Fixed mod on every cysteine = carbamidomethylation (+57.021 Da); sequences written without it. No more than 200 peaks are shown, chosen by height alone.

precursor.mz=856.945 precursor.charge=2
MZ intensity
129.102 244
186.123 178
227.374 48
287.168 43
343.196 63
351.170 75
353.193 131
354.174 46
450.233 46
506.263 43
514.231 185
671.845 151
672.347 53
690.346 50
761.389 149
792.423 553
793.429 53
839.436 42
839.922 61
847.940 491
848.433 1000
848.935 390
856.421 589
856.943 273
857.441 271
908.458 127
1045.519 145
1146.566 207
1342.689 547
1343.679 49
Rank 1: QGGKPVTHFAGGVSNTR (prob. 0.90)
Calculated monoisotopic mass: 1711.8754 Da; Explained intensity: 67%; Cleavages seen: 6 of 16; Source protein: PEGA domain-containing protein (MXAN_5743, Q1D0E3); Protein positions: 377-393
Ions assigned: 848.433 -> parent-NH3^2 | 1342.689 -> y13 | 847.940 -> parent-H2O^2 | 848.935 -> parent-NH3^2 M+1 | 856.943 -> parent^2 | 857.441 -> parent^2 M+1 | 1146.566 -> y11 | 186.123 -> int. GK | 671.845 -> y13^2 | 761.389 -> y8 | 1045.519 -> y10 | 353.193 -> b4-H2O | 908.458 -> y9 | 672.347 -> y13^2 M+1 | 690.346 -> y7 | 354.174 -> b4-NH3

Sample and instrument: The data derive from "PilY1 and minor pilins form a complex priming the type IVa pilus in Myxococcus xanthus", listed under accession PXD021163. The sample analysed here came from Myxococcus xanthus DK 1622. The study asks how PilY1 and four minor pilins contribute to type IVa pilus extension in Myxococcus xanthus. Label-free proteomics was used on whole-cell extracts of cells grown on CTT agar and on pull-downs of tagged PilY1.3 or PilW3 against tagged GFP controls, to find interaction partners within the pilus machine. Sample details: strain: DK1622 derivative. Enzyme: trypsin. Spectra from Q Exactive.